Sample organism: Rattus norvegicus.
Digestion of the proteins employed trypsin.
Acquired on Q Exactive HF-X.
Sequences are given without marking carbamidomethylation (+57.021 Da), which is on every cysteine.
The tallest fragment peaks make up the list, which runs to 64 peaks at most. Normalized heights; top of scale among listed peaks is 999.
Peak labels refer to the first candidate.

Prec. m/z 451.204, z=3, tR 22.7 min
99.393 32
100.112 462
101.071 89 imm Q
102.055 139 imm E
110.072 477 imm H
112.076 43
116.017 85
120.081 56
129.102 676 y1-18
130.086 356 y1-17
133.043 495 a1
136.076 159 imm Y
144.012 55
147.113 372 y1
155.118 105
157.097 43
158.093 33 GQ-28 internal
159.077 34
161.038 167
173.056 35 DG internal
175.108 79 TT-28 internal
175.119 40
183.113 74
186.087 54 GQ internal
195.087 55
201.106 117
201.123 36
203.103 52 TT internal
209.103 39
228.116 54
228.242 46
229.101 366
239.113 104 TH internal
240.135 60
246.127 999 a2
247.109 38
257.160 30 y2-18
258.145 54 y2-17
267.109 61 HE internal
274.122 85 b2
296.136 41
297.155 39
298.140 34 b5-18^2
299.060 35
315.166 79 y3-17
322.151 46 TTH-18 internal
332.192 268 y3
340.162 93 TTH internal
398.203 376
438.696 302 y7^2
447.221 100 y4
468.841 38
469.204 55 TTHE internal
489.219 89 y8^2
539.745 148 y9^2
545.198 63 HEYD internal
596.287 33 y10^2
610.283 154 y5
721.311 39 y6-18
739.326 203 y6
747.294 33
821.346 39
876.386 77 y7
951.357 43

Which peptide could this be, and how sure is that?
CLTTHEYDGQK (confidence 0.99)

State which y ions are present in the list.
y1, y3, y4, y5, y6, y7, y8, y9 and y10.

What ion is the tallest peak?
m/z: 246.127 | Ion: a2 | Description: the first 2 residues (CL), charge 1+, minus CO

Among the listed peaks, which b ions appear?
b2.